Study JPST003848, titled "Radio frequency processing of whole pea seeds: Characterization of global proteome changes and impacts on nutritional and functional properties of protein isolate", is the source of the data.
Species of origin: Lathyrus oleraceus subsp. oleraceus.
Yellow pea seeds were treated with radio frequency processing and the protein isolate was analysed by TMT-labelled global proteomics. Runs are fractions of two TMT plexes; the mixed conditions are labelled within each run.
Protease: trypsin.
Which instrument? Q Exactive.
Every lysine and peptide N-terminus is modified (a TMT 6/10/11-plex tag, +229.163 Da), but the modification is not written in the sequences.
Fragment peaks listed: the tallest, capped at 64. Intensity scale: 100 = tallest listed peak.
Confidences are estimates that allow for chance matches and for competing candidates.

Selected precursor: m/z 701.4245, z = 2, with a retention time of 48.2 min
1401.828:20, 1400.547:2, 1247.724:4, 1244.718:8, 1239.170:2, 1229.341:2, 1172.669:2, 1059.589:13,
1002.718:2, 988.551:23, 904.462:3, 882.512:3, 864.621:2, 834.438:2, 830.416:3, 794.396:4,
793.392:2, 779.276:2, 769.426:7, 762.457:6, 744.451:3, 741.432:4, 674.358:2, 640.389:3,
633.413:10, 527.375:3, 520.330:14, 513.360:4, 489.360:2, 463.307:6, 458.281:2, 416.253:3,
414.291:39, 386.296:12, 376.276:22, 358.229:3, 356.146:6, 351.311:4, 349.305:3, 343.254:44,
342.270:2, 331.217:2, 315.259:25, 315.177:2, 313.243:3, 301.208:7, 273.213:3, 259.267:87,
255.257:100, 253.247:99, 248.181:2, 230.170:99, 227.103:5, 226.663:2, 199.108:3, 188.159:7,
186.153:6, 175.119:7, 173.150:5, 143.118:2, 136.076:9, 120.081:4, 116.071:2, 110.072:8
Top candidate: LAPEELGSK
Confidence: very high, 99%
Runners-up: none
Calculated monoisotopic mass: 1400.8281 Da
Matched intensity: 45%
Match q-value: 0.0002
Observed mass: 1400.834 Da
Residues whose order the peaks leave open: P3-E4
Peak identities:
1401.828:20 <precursor>, 1400.547:2 <?>, 1247.724:4 <?>, 1244.718:8 <?>, 1239.170:2 <?>, 1229.341:2 <?>, 1172.669:2 <?>, 1059.589:13 <y8>,
1002.718:2 <?>, 988.551:23 <y7>, 904.462:3 <?>, 882.512:3 <b6>, 864.621:2 <?>, 834.438:2 <?>, 830.416:3 <?>, 794.396:4 <?>,
793.392:2 <?>, 779.276:2 <?>, 769.426:7 <b5>, 762.457:6 <y5>, 744.451:3 <y5-H2O>, 741.432:4 <a5>, 674.358:2 <?>, 640.389:3 <b4>,
633.413:10 <y4>, 527.375:3 <?>, 520.330:14 <y3>, 513.360:4 <?>, 489.360:2 <?>, 463.307:6 <y2>, 458.281:2 <?>, 416.253:3 <?>,
414.291:39 <b2>, 386.296:12 <a2>, 376.276:22 <y1>, 358.229:3 <?>, 356.146:6 <int PEE>, 351.311:4 <?>, 349.305:3 <?>, 343.254:44 <b1>,
342.270:2 <?>, 331.217:2 <?>, 315.259:25 <a1>, 315.177:2 <?>, 313.243:3 <?>, 301.208:7 <?>, 273.213:3 <?>, 259.267:87 <?>,
255.257:100 <?>, 253.247:99 <?>, 248.181:2 <?>, 230.170:99 <intact tag>, 227.103:5 <?>, 226.663:2 <?>, 199.108:3 <?>, 188.159:7 <?>,
186.153:6 <?>, 175.119:7 <?>, 173.150:5 <?>, 143.118:2 <?>, 136.076:9 <?>, 120.081:4 <?>, 116.071:2 <?>, 110.072:8 <?>